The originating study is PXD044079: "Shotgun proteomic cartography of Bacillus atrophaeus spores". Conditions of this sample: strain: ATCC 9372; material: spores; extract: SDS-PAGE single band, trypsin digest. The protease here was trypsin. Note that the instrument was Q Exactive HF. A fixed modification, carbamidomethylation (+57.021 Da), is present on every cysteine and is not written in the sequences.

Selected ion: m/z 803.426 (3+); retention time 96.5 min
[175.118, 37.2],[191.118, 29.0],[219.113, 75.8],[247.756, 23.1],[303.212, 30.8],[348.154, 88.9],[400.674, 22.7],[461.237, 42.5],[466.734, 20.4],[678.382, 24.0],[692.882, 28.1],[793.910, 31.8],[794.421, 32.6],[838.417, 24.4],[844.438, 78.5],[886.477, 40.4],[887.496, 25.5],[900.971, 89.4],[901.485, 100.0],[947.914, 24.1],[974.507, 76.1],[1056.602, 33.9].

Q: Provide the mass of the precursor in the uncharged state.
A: That works out to 2407.256 Da: (m/z − 1.00728) × 3.

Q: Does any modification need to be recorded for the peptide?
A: No, none to report.

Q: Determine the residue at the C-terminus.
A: That is arginine (R).

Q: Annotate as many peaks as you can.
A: 175.118 (y1), 303.212 (y2), 678.382 (y5), 886.477 (y7), 1056.602 (y9), 692.882 (y12^2+), 793.910 (y14^2+), 844.438 (y15^2+), 900.971 (y16^2+), 974.507 (y17^2+), 219.113 (b2), 348.154 (b3), 461.237 (b4), 191.118 (a2)

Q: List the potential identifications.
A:
1. FAELFLTSDAKEGIHAFVEKR 0.99